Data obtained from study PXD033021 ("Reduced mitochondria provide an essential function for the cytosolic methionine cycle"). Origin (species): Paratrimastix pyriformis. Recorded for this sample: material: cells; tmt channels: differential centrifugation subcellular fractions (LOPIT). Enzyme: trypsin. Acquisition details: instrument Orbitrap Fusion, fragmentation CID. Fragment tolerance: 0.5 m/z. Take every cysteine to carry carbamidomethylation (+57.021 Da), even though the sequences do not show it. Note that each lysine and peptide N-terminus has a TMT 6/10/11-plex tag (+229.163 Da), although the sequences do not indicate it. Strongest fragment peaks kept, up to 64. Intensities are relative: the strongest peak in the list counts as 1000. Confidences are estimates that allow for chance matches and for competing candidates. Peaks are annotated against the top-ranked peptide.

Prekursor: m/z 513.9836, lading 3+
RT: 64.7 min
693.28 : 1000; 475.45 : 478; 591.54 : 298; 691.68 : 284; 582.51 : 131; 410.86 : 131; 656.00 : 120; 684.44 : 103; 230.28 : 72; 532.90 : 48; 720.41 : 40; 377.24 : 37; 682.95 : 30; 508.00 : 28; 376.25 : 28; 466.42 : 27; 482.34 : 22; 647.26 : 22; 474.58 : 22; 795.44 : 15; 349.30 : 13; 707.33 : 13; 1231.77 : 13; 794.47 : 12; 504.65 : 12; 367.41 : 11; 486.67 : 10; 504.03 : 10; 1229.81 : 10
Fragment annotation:
376.25,y_1
377.24,b_1
410.86,y_3^2
466.42,y_4-H2O^2
475.45,y_4^2
508.00,parent-H2O^3
532.90,y_5^2
582.51,y_6^2
591.54,b_3
720.41,b_4
Hits:
1. FVDESKK: high
Chemical formula: C62[13C]12H121N12[15N]3O19 | Calculated mass: 1538.9277 Da | Explained intensity: 41% | Bonds covered: 5 of 6 | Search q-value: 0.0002